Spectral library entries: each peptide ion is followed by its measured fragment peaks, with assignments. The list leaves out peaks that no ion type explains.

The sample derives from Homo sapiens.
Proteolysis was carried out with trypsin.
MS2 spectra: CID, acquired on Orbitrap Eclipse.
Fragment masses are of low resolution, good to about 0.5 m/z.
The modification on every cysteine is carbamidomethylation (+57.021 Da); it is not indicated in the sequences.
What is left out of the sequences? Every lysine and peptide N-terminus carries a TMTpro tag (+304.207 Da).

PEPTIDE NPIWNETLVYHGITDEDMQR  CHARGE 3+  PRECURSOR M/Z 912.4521
* 419.3 -> 16.6 [b1],
* 434.2 -> 20.8 [y3],
* 549.3 -> 12.1 [y4],
* 601.3 -> 28.7 [a3 or y10²⁺],
* 611.3 -> 13.1 [b3-H2O],
* 629.4 -> 47.6 [b3],
* 630.3 -> 6.3 [b3+i],
* 678.3 -> 29.3 [y5],
* 679.4 -> 9.3 [y5+i],
* 732.3 -> 12.1 [y12²⁺],
* 789.0 -> 6.6 [y13²⁺],
* 793.3 -> 8.4 [y6],
* 815.5 -> 30.1 [b4],
* 816.4 -> 6.0 [b4+i],
* 836.5 -> 45.4 [b11²⁺],
* 839.5 -> 16.5 [y14²⁺],
* 865.1 -> 38.0 [b12²⁺],
* 894.4 -> 51.0 [y7],
* 895.3 -> 9.2 [y7+i],
* 929.5 -> 9.6 [b5],
* 961.2 -> 7.1 [y16²⁺],
* 963.1 -> 5.7 [b14-H2O²⁺],
* 972.0 -> 8.8 [b14²⁺],
* 1007.5 -> 14.6 [y8],
* 1029.7 -> 47.0 [b15²⁺],
* 1047.4 -> 5.5 [y9-NH3],
* 1054.1 -> 7.8 [y17²⁺],
* 1058.5 -> 14.4 [b6],
* 1064.5 -> 100.0 [y9],
* 1065.5 -> 30.6 [y9+i],
* 1094.1 -> 14.1 [b16²⁺],
* 1141.5 -> 15.9 [b7-H2O],
* 1151.8 -> 55.8 [b17²⁺],
* 1159.4 -> 37.3 [y19²⁺],
* 1201.5 -> 60.0 [y10],
* 1202.5 -> 28.3 [y10+i],
* 1254.7 -> 7.7 [b8-H2O],
* 1272.7 -> 10.4 [b8],
* 1273.7 -> 5.7 [b8+i],
* 1281.3 -> 16.0 [b19²⁺],
* 1364.6 -> 49.0 [y11],
* 1365.5 -> 25.7 [y11+i],
* 1371.8 -> 29.1 [b9],
* 1372.8 -> 11.9 [b9+i],
* 1463.7 -> 12.4 [y12],
* 1464.7 -> 9.1 [y12+i],
* 1534.8 -> 19.6 [b10],
* 1535.8 -> 11.1 [b10+i]
Confidence in the match: 99%

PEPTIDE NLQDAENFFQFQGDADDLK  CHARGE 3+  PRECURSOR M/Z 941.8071
* 451.3 -> 69.4 [y1],
* 452.3 -> 12.9 [y1+i],
* 564.4 -> 21.4 [y2],
* 565.4 -> 8.2 [y2+i],
* 583.4 -> 12.3 [y8²⁺],
* 619.0 -> 89.4 [b8²⁺],
* 657.0 -> 25.6 [y9²⁺],
* 660.4 -> 12.0 [b3],
* 679.4 -> 28.5 [y3],
* 680.4 -> 8.8 [y3+i],
* 692.4 -> 29.1 [b9²⁺],
* 721.0 -> 19.2 [y10²⁺],
* 756.6 -> 14.2 [b10²⁺],
* 775.4 -> 8.3 [b4],
* 794.5 -> 61.6 [y4],
* 795.5 -> 11.8 [y4+i],
* 830.1 -> 100.0 [b11²⁺],
* 846.5 -> 14.0 [b5],
* 865.5 -> 28.3 [y5],
* 866.5 -> 10.7 [y5+i],
* 894.2 -> 14.3 [b12²⁺],
* 922.6 -> 26.3 [b13²⁺],
* 962.6 -> 5.3 [y6-H2O],
* 975.5 -> 25.8 [b6],
* 976.5 -> 13.7 [b6+i],
* 980.5 -> 20.7 [y6],
* 981.5 -> 8.7 [y6+i],
* 1015.8 -> 24.3 [b15²⁺],
* 1019.6 -> 11.2 [y7-H2O],
* 1020.4 -> 7.4 [y7-H2O+i],
* 1037.6 -> 66.0 [y7],
* 1038.6 -> 27.3 [y7+i],
* 1073.1 -> 9.5 [b16²⁺],
* 1089.5 -> 23.6 [b7],
* 1130.7 -> 24.9 [b17²⁺],
* 1147.6 -> 8.5 [y8-H2O],
* 1165.6 -> 16.2 [y8],
* 1166.6 -> 5.5 [y8+i],
* 1178.3 -> 21.4 [b18-H2O²⁺],
* 1187.3 -> 56.6 [b18²⁺],
* 1236.6 -> 43.0 [b8],
* 1237.6 -> 20.5 [b8+i],
* 1312.7 -> 17.4 [y9],
* 1313.7 -> 6.7 [y9+i],
* 1383.7 -> 46.2 [b9],
* 1384.7 -> 22.6 [b9+i],
* 1440.7 -> 5.6 [y10],
* 1511.7 -> 31.2 [b10],
* 1512.7 -> 21.6 [b10+i],
* 1658.8 -> 16.9 [b11],
* 1659.7 -> 12.0 [b11+i],
* 1786.9 -> 6.1 [b12]
Confidence in the match: 99%